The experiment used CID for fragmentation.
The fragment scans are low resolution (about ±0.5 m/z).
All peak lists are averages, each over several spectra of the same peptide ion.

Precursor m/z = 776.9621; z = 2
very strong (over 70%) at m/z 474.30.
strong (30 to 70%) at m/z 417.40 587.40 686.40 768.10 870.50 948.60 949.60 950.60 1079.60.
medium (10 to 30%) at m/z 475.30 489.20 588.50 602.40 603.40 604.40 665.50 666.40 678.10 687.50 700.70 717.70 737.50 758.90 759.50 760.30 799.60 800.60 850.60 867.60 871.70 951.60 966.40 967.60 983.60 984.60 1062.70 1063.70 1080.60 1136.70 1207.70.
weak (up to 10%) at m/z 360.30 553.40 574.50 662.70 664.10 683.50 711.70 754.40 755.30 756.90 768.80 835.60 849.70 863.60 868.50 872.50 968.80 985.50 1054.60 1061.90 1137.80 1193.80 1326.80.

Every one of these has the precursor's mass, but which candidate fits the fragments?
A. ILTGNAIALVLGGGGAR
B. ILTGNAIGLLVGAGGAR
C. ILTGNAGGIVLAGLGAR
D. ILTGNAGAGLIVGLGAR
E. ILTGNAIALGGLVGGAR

A, which is ILTGNAIALVLGGGGAR.

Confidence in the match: confident, 99%
Peak assignments:
y4: 360.30
y5: 417.40
y6: 474.30
y6 13C: 475.30
b6-NH3: 553.40
y7: 587.40
y7 13C: 588.50
y15(2+): 664.10
b7-H2O: 665.50
b7-NH3: 666.40
b7: 683.50
y8: 686.40
y8 13C: 687.50
b8-NH3: 737.50
b8: 754.40
precursor-H2O(2+): 768.10
precursor-NH3(2+): 768.80
y9: 799.60
y9 13C: 800.60
b9-H2O: 849.70
b9-NH3: 850.60
b9: 867.60
b9 13C: 868.50
y10: 870.50
b10-H2O: 948.60
b10-NH3: 949.60
y11: 983.60
y11 13C: 984.60
y12: 1054.60
b11-NH3: 1062.70
b11-NH3 13C: 1063.70
b11: 1079.60
b11 13C: 1080.60
b12: 1136.70
b12 13C: 1137.80
b13: 1193.80
y15: 1326.80